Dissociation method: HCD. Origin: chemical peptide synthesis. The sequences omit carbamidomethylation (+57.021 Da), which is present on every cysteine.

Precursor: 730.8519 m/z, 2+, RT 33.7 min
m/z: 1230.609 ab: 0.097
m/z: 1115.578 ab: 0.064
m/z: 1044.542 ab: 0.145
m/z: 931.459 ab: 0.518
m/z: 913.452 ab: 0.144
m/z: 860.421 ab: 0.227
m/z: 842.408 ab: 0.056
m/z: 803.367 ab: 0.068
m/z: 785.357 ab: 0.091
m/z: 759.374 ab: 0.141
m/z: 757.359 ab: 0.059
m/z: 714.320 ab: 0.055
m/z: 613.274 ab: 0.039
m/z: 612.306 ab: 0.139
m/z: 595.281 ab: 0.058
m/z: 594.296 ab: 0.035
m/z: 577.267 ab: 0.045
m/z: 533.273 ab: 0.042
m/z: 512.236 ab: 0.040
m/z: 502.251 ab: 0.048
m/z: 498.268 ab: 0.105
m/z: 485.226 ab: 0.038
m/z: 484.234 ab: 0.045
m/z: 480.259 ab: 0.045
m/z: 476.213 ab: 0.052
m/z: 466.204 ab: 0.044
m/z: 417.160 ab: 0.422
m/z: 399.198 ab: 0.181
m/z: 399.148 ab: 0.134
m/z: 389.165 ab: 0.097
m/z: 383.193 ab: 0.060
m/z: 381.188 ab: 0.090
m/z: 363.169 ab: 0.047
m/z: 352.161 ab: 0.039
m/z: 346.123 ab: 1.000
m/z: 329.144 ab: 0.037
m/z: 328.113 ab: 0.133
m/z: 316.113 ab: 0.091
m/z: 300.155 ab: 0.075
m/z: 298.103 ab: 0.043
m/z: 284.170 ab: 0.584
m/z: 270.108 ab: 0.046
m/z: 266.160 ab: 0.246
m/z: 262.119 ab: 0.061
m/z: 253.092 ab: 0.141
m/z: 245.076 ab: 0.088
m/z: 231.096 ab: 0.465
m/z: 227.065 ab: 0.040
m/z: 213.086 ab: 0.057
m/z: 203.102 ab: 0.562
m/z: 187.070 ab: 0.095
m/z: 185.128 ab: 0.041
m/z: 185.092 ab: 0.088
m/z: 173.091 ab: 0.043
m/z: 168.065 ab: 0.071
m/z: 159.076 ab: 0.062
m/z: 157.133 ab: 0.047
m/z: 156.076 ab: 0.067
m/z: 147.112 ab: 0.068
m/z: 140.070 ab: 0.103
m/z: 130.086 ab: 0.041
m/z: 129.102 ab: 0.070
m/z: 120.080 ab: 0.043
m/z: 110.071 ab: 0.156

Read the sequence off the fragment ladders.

Charge 2+ and m/z 730.8519 put the neutral mass of the precursor at 1459.689 Da.

y series from the C-terminal end, starting value H2O + H+ (19.018):
y1 147.112: +128.094 = K
y2 284.170: +137.058 = H
y3 399.198: +115.028 = D
y4 498.268: +99.070 = V
y5 612.306: +114.038 = N
y6 759.374: +147.068 = F
y7 860.421: +101.047 = T
y8 931.459: +71.038 = A
y9 1044.542: +113.083 = L/I
y10 1115.578: +71.036 = A
y11 1230.609: +115.031 = D
The whole peptide (MH+) lies 230.09 above the last y ion, matching perhaps E + T (order unknown)

b ions read from the N-terminal end; the starting point is a proton (1.007):
b2 231.096: +230.089 = perhaps E + T (order unknown)
b3 346.123: +115.027 = D
b4 417.160: +71.037 = A

Putting the steps together: <gap 230.089>DALATFNVDHK. This is not a full sequence. Each L may be isoleucine.

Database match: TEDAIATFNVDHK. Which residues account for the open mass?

TE weighs 230.090, for the gap of 230.089.
The peptide's calculated mass is 1459.694 Da.

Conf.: confident, 99%
Ions assigned:
| m/z | ion |
|---|---|
| 147.112 | y(1) |
| 284.170 | y(2) |
| 399.198 | y(3) |
| 498.268 | y(4) |
| 612.306 | y(5) |
| 759.374 | y(6) |
| 860.421 | y(7) |
| 931.459 | y(8) |
| 1044.542 | y(9) |
| 1115.578 | y(10) |
| 1230.609 | y(11) |
| 231.096 | b(2) |
| 346.123 | b(3) |
| 417.160 | b(4) |
| 129.102 | y(1)-H2O |
| 130.086 | y(1)-NH3 |
| 266.160 | y(2)-H2O |
| 381.188 | y(3)-H2O |
| 480.259 | y(4)-H2O |
| 594.296 | y(5)-H2O |
| 595.281 | y(5)-NH3 |
| 842.408 | y(7)-H2O |
| 913.452 | y(8)-H2O |
| 213.086 | b(2)-H2O |
| 328.113 | b(3)-H2O |
| 399.148 | b(4)-H2O |
| 512.236 | b(5)-H2O |
| 203.102 | a(2) |
| 389.165 | a(4) |
| 157.133 | int AI-CO |
| 159.076 | int DA-CO |
| 173.091 | int AT |
| 185.128 | int AI |
| 187.070 | int DA |
| 227.065 | int ED-H2O |
| 245.076 | int ED |
| 253.092 | int DH |
| 262.119 | int FN |
| 298.103 | int EDA-H2O |
| 300.155 | int DAI |
| 316.113 | int EDA |
| 329.144 | int NVD |
| 352.161 | int VDH |
| 466.204 | int NVDH |
| 476.213 | int FNVD |
| 110.071 | H immonium |
| 120.080 | F immonium |